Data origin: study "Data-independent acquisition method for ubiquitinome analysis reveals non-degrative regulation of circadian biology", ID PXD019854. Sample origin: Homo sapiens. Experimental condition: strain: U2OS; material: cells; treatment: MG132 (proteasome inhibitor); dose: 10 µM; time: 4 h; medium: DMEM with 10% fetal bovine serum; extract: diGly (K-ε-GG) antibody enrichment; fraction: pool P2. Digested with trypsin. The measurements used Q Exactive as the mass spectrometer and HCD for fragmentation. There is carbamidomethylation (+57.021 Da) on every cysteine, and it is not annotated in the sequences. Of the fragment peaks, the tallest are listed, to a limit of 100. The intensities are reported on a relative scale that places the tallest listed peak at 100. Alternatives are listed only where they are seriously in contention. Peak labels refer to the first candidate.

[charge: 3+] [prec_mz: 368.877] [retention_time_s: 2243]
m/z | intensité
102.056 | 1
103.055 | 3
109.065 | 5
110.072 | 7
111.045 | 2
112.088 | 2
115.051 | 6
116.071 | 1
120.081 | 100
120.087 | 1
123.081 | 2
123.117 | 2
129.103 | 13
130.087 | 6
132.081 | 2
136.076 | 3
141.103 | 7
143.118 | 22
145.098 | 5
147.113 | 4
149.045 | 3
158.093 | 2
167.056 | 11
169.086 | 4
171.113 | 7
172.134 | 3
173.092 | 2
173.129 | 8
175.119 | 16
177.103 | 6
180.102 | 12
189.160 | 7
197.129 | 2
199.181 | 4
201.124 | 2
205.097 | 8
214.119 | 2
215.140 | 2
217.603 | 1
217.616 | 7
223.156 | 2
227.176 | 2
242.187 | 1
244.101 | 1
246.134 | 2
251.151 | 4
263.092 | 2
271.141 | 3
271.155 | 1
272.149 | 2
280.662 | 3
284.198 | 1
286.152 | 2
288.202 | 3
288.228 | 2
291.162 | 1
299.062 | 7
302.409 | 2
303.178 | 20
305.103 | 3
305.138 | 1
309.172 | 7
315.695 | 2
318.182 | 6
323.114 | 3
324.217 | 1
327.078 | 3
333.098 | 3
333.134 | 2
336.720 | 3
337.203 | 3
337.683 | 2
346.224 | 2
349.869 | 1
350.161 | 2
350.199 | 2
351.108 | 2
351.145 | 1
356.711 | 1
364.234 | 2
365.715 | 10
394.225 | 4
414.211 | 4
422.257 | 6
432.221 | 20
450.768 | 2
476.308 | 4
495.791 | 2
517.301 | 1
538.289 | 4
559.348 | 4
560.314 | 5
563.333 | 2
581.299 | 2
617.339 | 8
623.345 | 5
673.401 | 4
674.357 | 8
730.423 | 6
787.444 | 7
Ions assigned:
| m/z | ion |
|---|---|
| 120.081 | F immonium |
| 143.118 | GI-28 internal |
| 432.221 | y3 |
| 303.178 | y2 |
| 175.119 | y1 |
| 205.097 | b2 |
| 674.357 | y4 |
| 171.113 | GI internal |
| 787.444 | y5 |
| 318.182 | b3 |
| 177.103 | a2 |
| 673.401 | b5 |
| 394.225 | y5^2 |
| 199.181 | IL-28 internal |
| 414.211 | y3-18 |
| 337.203 | b5^2 |
| 450.768 | y6^2 |
| 286.152 | y2-17 |
| 158.093 | y1-17 |
| 227.176 | IL internal |
| 337.683 | y4^2 |
| 112.088 | R-17 immonium |
| 102.056 | E immonium |
| 284.198 | GIL internal |
Best hit: FGILK(+114.04)EQR
Probability: 99%
Mods: a diglycine remnant of ubiquitin on K5 | Theoretical neutral mass: 1103.6087 Da | Intensity explained: 48% | Protein match: UAP56-interacting factor (FYTTD1, Q96QD9) | Location: 295-302 | Species: Homo sapiens | Observed mass: 1103.609 Da | Residues the ladder does not order: F1-G2